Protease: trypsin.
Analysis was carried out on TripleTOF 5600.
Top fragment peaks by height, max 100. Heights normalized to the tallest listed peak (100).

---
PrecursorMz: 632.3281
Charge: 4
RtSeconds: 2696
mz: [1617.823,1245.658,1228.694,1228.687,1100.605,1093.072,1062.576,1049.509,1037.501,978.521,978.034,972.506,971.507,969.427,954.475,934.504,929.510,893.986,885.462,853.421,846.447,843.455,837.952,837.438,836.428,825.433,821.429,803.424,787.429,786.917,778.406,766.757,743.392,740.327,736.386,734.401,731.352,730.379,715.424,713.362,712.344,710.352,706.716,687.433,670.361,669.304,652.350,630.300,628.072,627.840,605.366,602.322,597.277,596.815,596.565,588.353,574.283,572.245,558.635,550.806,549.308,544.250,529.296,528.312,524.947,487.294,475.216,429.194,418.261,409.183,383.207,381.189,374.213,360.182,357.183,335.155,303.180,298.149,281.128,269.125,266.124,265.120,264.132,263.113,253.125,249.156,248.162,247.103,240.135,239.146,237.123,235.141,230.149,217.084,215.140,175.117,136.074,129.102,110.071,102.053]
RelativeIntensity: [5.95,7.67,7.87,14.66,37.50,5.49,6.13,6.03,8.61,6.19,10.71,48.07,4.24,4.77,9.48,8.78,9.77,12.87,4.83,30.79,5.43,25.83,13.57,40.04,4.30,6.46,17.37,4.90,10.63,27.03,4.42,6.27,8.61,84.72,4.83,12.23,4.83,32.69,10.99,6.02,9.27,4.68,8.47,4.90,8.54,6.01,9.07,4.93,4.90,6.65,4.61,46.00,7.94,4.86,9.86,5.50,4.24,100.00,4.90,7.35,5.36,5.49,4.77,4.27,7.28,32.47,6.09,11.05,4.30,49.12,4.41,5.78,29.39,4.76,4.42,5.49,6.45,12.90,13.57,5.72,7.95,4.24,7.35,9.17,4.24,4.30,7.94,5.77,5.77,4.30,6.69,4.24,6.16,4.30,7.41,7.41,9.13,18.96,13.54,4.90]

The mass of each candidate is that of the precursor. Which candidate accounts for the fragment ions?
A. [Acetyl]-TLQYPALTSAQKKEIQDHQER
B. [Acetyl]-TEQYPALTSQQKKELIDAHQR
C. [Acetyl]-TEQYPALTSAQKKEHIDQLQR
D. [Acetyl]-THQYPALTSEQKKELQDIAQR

D

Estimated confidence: very strong
Interpreted peaks:
102.053 → E immonium
110.071 → H immonium
136.074 → Y immonium
175.117 → y1
215.140 → internal LT
253.125 → a2
263.113 → b2-H2O
266.124 → internal HQ
281.128 → b2
303.180 → y2
335.155 → b5²⁺
357.183 → y3-NH3
374.213 → y3
381.189 → a3
409.183 → b3
487.294 → y4
524.947 → y13³⁺
544.250 → a4
550.806 → y9²⁺
558.635 → y14³⁺
572.245 → b4
596.565 → y20⁴⁺
596.815 → y20⁴⁺ isotope
602.322 → y5
628.072 → p-NH3⁴⁺
652.350 → y17³⁺
669.304 → b5
670.361 → y11-NH3²⁺
706.716 → y18³⁺
712.344 → a6
713.362 → y6-NH3
730.379 → y6
734.401 → y12-H2O²⁺
740.327 → b6
743.392 → y12²⁺
778.406 → y13-NH3²⁺
786.917 → y13²⁺
837.438 → y14²⁺
843.455 → y7
853.421 → b7
885.462 → y15-NH3²⁺
893.986 → y15²⁺
929.510 → y16²⁺
954.475 → b8
972.506 → y8
978.034 → y17²⁺
1100.605 → y9
1228.694 → y10